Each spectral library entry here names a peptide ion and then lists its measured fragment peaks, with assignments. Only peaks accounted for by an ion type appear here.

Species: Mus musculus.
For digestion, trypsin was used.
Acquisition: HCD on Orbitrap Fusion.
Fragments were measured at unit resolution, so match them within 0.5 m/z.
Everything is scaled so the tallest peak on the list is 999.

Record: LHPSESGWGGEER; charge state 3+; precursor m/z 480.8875
159.11 873 immonium W
175.08 283 y1
223.09 84 a2
251.03 333 b2
304.20 193 y2
475.22 136 prec-H2O+++
490.27 189 y4
547.23 999 y5
548.23 201 y5 isotope
595.88 273 y11++
708.36 164 b7
P(correct): 0.99